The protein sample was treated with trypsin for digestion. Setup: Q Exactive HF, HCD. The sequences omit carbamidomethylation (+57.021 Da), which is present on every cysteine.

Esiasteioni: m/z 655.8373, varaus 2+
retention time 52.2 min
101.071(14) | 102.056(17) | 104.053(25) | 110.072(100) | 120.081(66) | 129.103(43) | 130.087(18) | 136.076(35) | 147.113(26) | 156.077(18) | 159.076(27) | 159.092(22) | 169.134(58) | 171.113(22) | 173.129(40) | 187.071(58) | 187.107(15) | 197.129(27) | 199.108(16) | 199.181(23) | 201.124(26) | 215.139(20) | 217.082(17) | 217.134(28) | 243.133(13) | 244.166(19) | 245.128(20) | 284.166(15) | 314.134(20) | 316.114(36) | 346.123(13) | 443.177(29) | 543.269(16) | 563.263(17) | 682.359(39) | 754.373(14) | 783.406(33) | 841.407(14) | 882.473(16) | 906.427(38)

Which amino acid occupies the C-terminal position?
K, that is, lysine.

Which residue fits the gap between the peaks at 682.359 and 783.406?
The spacing comes out at 101.047. That corresponds to threonine (T), residue mass 101.048.

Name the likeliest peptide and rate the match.
GEELVTPFGSFK
Confidence: 99%

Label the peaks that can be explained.
147.113 y1 | 682.359 y6 | 783.406 y7 | 882.473 y8 | 187.071 b2 | 316.114 b3 | 129.103 y1-H2O | 130.087 y1-NH3 | 159.076 a2 | 102.056 immonium E | 120.081 immonium F

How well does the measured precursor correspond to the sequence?
That is an error of +3.5 ppm, since the calculated m/z is 655.8350.

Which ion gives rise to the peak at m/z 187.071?
The ion b2 gives the peak at m/z 187.071; it corresponds to the first 2 residues (GE), charge 1+.